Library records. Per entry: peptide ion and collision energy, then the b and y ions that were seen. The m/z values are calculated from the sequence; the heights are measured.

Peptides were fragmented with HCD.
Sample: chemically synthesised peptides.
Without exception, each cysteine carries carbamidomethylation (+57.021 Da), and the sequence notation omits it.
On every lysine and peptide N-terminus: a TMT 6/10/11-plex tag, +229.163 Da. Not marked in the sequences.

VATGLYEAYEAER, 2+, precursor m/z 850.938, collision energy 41
175.119 (0.850) "y1"
304.162 (0.090) "y2"
329.239 (0.730) "b1"
375.199 (0.480) "y3"
400.276 (0.390) "b2"
501.323 (0.210) "b3"
504.241 (0.110) "y4"
558.345 (0.470) "b4"
667.305 (0.120) "y5"
671.429 (1.000) "b5"
738.342 (0.620) "y6"
834.492 (0.530) "b6"
867.384 (0.110) "y7"
963.535 (0.600) "b7"
1030.448 (0.190) "y8"
1034.572 (0.380) "b8"
1143.532 (0.080) "y9"
1197.635 (0.090) "b9"
1200.553 (0.300) "y10"
1301.601 (0.270) "y11"
1326.678 (0.050) "b10"
1372.638 (0.590) "y12"

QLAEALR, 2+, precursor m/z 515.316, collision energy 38
175.119 (1.000) "y1"
288.203 (0.040) "y2"
336.706 (0.020) "y6 2+"
358.229 (0.360) "b1"
359.240 (0.430) "y3"
471.313 (0.220) "b2"
488.283 (0.080) "y4"
542.350 (0.230) "b3"
559.320 (0.100) "y5"
671.393 (0.490) "b4"
672.404 (0.340) "y6"
742.430 (0.400) "b5"
855.514 (0.090) "b6"

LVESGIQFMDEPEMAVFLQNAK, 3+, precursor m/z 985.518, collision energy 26
376.276 (0.430) "y1"
447.313 (0.370) "y2"
524.821 (0.080) "y7 2+"
561.356 (0.500) "y3"
689.414 (0.530) "y4"
738.908 (0.320) "y11 2+"
802.498 (0.470) "y5"
828.503 (0.210) "b6"
949.567 (0.730) "y6"
956.561 (0.450) "b7"
1048.635 (0.270) "y7"
1103.630 (0.220) "b8"
1119.672 (0.120) "y8"
1234.670 (0.250) "b9"
1349.697 (0.130) "b10"
1476.808 (0.160) "y11"
1478.740 (1.000) "b11"

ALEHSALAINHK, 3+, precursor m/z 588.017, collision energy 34
257.171 (0.176) "y2 2+"
301.207 (0.055) "b1"
314.192 (0.165) "y3 2+"
340.700 (0.264) "b4 2+"
370.734 (0.132) "y4 2+"
376.276 (0.406) "y1"
384.216 (0.571) "b5 2+"
406.253 (0.121) "y5 2+"
414.291 (0.044) "b2"
419.735 (1.000) "b6 2+"
462.795 (0.143) "y6 2+"
476.277 (0.780) "b7 2+"
498.314 (0.044) "y7 2+"
511.795 (0.692) "b8 2+"
513.335 (0.439) "y2"
541.830 (0.044) "y8 2+"
543.334 (0.220) "b3"
568.337 (0.066) "b9 2+"
610.359 (0.110) "y9 2+"
625.359 (0.077) "b10 2+"
627.378 (0.604) "y3"
680.393 (0.143) "b4"
693.888 (0.033) "b11 2+"
731.422 (0.011) "y11 2+"
740.462 (0.242) "y4"
767.425 (0.077) "b5"
811.499 (0.242) "y5"
838.462 (0.110) "b6"
924.583 (0.066) "y6"
951.546 (0.099) "b7"
995.620 (0.033) "y7"
1022.583 (0.121) "b8"
1082.652 (0.033) "y8"
1135.667 (0.033) "b9"
1249.710 (0.033) "b10"

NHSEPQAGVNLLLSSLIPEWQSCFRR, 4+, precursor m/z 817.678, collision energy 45
175.119 (0.260) "y1"
241.140 (0.190) "b2 2+"
284.656 (0.170) "b3 2+"
331.220 (0.010) "y2"
344.213 (0.370) "b1"
349.177 (0.300) "b4 2+"
397.703 (0.260) "b5 2+"
461.733 (0.310) "b6 2+"
478.288 (0.030) "y3"
481.272 (0.390) "b2"
497.251 (0.130) "b7 2+"
520.248 (0.060) "y7 2+"
525.762 (0.270) "b8 2+"
568.304 (0.330) "b3"
575.296 (0.040) "b9 2+"
632.318 (0.050) "b10 2+"
633.296 (0.180) "y9 2+"
688.860 (0.010) "b11 2+"
689.838 (0.040) "y10 2+"
697.347 (1.000) "b4"
725.351 (0.010) "y5"
746.380 (0.020) "y11 2+"
789.896 (0.010) "y12 2+"
794.399 (0.040) "b5"
833.412 (0.050) "y13 2+"
853.410 (0.010) "y6"
889.954 (0.060) "y14 2+"
922.458 (0.080) "b6"
946.496 (0.030) "y15 2+"
993.495 (0.050) "b7"
1039.489 (0.030) "y7"
1050.517 (0.060) "b8"
1060.059 (0.010) "y17 2+"
1149.585 (0.020) "b9"
1265.584 (0.090) "y9"

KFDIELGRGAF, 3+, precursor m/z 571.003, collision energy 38
166.086 (0.170) "y1"
237.123 (0.030) "y2"
294.218 (0.100) "b1 2+"
367.752 (0.040) "b2 2+"
425.265 (1.000) "b3 2+"
450.246 (0.010) "y4"
481.807 (0.080) "b4 2+"
507.267 (0.050) "y5"
546.329 (0.360) "b5 2+"
587.428 (0.010) "b1"
602.871 (0.100) "b6 2+"
620.352 (0.160) "y6"
631.381 (0.110) "b7 2+"
749.394 (0.070) "y7"
849.523 (0.020) "b3"
862.478 (0.250) "y8"
977.505 (0.050) "y9"
1124.573 (0.050) "y10"

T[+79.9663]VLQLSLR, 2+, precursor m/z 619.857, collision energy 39
175.119 (1.000) "y1"
288.203 (0.150) "y2"
375.235 (0.190) "y3"
411.184 (0.300) "b1"
488.319 (0.240) "y4"
510.253 (0.060) "b2"
616.378 (0.270) "y5"
623.337 (0.120) "b3"
729.462 (0.400) "y6"
751.395 (0.160) "b4"
828.530 (0.400) "y7"
864.479 (0.030) "b5"

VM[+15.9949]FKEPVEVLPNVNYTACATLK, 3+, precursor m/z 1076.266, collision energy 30
376.276 (0.300) "y1"
555.325 (0.200) "b5 2+"
590.407 (0.200) "y3"
653.386 (0.200) "b7 2+"
661.445 (0.200) "y4"
717.907 (0.400) "b8 2+"
767.441 (0.700) "b9 2+"
790.919 (0.300) "y12 2+"
821.475 (0.200) "y5"
823.983 (1.000) "b10 2+"
892.512 (0.200) "y6"
929.531 (0.200) "b12 2+"
979.065 (0.100) "b13 2+"
993.560 (0.300) "y7"
1036.087 (0.200) "b14 2+"
1156.623 (0.200) "y8"
1270.666 (0.300) "y9"
1369.735 (0.100) "y10"
1533.875 (0.100) "b9"
1580.830 (0.500) "y12"
1646.959 (0.200) "b10"

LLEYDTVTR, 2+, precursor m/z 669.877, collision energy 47
175.119 (1.000) "y1"
276.167 (0.180) "y2"
343.254 (0.850) "b1"
375.235 (0.120) "y3"
456.338 (0.510) "b2"
476.283 (0.760) "y4"
585.381 (0.810) "b3"
591.310 (0.060) "y5"
748.444 (0.140) "b4"
754.373 (0.100) "y6"
863.471 (0.630) "b5"
883.416 (0.040) "y7"
964.519 (0.060) "b6"
996.500 (0.060) "y8"

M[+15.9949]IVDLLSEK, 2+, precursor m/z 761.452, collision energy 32
376.276 (0.560) "y1"
377.206 (0.400) "b1"
490.290 (0.270) "b2"
505.318 (0.230) "y2"
589.358 (0.240) "b3"
592.350 (0.590) "y3"
704.385 (0.440) "b4"
705.434 (0.430) "y4"
817.469 (0.230) "b5"
818.518 (1.000) "y5"
930.553 (0.220) "b6"
933.545 (0.500) "y6"
1017.585 (0.080) "b7"
1032.614 (0.520) "y7"
1145.698 (0.430) "y8"

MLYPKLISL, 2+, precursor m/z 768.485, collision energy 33
219.134 (0.020) "y2"
361.211 (0.440) "b1"
450.310 (0.010) "y6 2+"
474.295 (0.450) "b2"
546.338 (0.240) "b5 2+"
602.880 (0.660) "b6 2+"
637.358 (0.470) "b3"
659.422 (1.000) "b7 2+"
702.938 (0.400) "b8 2+"
802.560 (0.020) "y5"
899.613 (0.360) "y6"
1062.676 (0.130) "y7"
1175.760 (0.100) "y8"

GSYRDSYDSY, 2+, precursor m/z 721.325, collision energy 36
182.081 (0.090) "y1"
269.113 (0.070) "y2"
287.192 (0.030) "b1"
374.224 (0.050) "b2"
404.711 (0.230) "b5 2+"
448.227 (0.050) "b6 2+"
529.759 (0.050) "b7 2+"
537.287 (0.080) "b3"
587.272 (1.000) "b8 2+"
630.788 (0.090) "b9 2+"
693.388 (0.010) "b4"
905.364 (0.010) "y7"
1068.427 (0.010) "y8"
1155.459 (0.020) "y9"
1173.537 (0.020) "b8"

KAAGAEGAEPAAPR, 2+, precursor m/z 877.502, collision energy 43
175.119 (0.200) "y1"
272.172 (0.250) "y2"
343.209 (0.090) "y3"
511.299 (1.000) "y5"
522.316 (0.270) "b7 2+"
557.835 (0.280) "b8 2+"
587.428 (0.330) "b1"
622.356 (0.440) "b9 2+"
658.465 (0.140) "b2"
670.882 (0.080) "b10 2+"
706.401 (0.090) "b11 2+"
729.502 (0.110) "b3"
741.919 (0.040) "b12 2+"
768.400 (0.270) "y8"
786.524 (0.100) "b4"
857.561 (0.090) "b5"
897.442 (0.030) "y9"
986.604 (0.090) "b6"
1025.501 (0.060) "y11"
1043.625 (0.080) "b7"
1096.538 (0.090) "y12"
1114.662 (0.120) "b8"
1167.575 (0.170) "y13"
1243.705 (0.130) "b9"

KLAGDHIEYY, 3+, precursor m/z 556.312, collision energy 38
182.081 (0.070) "y1"
294.218 (0.010) "b1 2+"
345.145 (0.050) "y2"
350.760 (0.010) "b2 2+"
386.278 (0.010) "b3 2+"
414.789 (0.020) "b4 2+"
472.302 (1.000) "b5 2+"
540.832 (0.490) "b6 2+"
597.374 (0.020) "b7 2+"
661.895 (0.030) "b8 2+"
943.598 (0.020) "b5"